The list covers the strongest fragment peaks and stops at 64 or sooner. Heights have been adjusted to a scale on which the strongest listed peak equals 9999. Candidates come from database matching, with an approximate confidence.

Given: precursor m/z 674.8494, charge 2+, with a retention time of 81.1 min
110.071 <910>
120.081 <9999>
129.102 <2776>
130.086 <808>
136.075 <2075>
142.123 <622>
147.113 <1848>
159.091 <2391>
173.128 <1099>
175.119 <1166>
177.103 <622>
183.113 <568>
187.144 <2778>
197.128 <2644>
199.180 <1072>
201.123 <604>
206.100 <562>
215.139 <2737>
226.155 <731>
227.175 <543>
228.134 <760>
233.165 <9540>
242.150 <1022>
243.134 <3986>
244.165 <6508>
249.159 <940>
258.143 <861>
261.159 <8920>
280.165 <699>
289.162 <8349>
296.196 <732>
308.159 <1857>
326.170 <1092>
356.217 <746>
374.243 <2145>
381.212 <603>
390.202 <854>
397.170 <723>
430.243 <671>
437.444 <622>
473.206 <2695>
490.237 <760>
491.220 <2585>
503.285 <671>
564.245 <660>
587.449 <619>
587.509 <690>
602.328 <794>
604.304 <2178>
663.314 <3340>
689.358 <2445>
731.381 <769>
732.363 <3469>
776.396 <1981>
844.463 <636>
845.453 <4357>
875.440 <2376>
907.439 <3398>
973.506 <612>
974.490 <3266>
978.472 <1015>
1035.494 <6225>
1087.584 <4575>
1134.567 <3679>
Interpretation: LTVGAMIVEEMR [0.99]
Molecular formula: C57H101N15O18S2; Calculated mass: 1347.6890 Da; Share of listed intensity explained: 23%; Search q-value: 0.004; Protein match: DNA polymerase eta (Polh, Q9JJN0); Order not fixed by the main ion series: L1-T2, E9-M11
Peak labels: y9 1035.494 | y10 1134.567 | y7 907.439 | y5 663.314 | a2 187.144 | b2 215.139 | b2-H2O 197.128 | y6 776.396 | y1 175.119 | y8 978.472 | int TVG 258.143 | int VGA 228.134 | b3-H2O 296.196 | y4 564.245

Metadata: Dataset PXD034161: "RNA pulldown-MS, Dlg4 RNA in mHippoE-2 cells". The sample under study is from Mus musculus. Experimental condition: strain: mHippoE-2; material: hippocampal cell line lysate; extract: RNA pulldown, streptavidin-agarose, biotin elution. The protease here was trypsin. MS used: Q Exactive HF.